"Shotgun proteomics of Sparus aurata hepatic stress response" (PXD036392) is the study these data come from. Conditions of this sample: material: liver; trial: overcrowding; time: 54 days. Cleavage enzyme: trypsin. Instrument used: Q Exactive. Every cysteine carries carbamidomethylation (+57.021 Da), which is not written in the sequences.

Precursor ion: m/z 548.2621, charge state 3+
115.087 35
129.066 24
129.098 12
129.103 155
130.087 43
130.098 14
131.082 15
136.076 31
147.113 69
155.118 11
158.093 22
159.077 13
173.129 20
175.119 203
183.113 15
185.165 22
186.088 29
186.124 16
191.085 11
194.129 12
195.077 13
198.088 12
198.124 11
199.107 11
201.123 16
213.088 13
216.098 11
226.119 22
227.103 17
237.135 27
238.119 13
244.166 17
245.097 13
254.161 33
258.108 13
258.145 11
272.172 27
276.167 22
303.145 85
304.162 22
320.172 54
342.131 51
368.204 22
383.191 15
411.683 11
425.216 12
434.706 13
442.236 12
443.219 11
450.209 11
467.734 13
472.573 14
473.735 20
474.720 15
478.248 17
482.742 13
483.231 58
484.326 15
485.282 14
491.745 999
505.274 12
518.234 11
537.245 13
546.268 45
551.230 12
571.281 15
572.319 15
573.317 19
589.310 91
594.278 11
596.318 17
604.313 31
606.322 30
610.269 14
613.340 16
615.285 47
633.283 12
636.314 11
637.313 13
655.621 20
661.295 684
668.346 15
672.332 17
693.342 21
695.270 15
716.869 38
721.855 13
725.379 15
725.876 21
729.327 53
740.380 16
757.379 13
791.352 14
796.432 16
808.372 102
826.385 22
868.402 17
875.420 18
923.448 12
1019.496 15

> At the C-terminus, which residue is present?
Arginine [R].

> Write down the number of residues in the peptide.
The peptide has 13 residues.

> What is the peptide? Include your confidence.
YRPEDPRNPNNDR, very high, 99%

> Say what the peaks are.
{"y(1)": 175.119, "y(4)": 518.234, "y(5)": 615.285, "y(6)": 729.327, "y(7)^2": 443.219, "y(8)^2": 491.745, "b(2)": 320.172, "b(4)": 546.268, "b(5)": 661.295, "y(1)-NH3": 158.093, "y(7)-NH3": 868.402, "y(7)-NH3^2": 434.706, "y(8)-H2O^2": 482.742, "y(8)-NH3^2": 483.231, "b(2)-NH3": 303.145, "PE-CO internal": 199.107, "DP internal": 213.088, "PE internal": 227.103, "RP internal": 254.161, "PED internal": 342.131, "PRN internal": 368.204, "PRNPNN internal": 693.342, "Imm-Y": 136.076}

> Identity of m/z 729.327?
The ion observed at m/z 729.327 is y(6). It represents the last 6 residues (NPNNDR), charge 1+.

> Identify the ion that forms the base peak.
The ion y(8)^2 accounts for m/z 491.745: the last 8 residues (PRNPNNDR), charge 2+.

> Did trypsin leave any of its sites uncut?
Yes, 1; the enzyme did not cut after R7.

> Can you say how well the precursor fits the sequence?
Compared with the calculated m/z (548.2609), the error amounts to +2.2 ppm.